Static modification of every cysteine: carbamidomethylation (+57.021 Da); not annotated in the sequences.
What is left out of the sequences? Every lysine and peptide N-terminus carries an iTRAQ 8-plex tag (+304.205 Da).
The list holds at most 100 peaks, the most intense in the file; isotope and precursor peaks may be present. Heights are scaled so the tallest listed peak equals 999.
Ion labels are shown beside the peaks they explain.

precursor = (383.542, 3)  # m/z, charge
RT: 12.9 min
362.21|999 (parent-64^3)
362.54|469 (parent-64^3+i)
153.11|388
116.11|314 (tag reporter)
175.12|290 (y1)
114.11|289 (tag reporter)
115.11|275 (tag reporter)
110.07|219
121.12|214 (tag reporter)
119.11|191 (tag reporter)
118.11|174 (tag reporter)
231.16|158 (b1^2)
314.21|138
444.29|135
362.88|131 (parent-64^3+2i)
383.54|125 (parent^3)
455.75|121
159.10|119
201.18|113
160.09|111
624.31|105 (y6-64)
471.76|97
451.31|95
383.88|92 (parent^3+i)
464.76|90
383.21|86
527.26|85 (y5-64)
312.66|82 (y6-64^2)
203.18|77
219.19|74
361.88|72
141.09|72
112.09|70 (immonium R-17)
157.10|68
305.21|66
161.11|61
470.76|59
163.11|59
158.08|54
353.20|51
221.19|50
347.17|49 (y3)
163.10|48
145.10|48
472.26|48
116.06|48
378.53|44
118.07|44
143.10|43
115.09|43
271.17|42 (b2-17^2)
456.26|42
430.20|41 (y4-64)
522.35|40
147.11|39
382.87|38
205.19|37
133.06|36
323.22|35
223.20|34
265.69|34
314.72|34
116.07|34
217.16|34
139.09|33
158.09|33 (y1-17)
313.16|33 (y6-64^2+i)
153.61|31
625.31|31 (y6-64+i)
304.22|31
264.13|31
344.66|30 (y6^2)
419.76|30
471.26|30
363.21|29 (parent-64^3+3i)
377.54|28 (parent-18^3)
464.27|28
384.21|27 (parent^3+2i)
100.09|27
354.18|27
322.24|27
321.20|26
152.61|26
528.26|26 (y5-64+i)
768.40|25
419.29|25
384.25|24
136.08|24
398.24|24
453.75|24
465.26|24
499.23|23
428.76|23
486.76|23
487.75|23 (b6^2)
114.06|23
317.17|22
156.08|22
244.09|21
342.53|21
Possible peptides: {"RPPM(+15.99)GDR": 0.85, "anything else": 0.15}
Modifications: oxidation on M4
Elemental formula: C40[13C]7H81N16[15N]O14S
Theoretical neutral mass: 1147.6075 Da
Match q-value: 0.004
Organism: Penaeus vannamei
Precursor neutral mass: 1147.604 Da

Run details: Sample: Penaeus vannamei. Digestion protease: trypsin. Instrument: Q Exactive HF.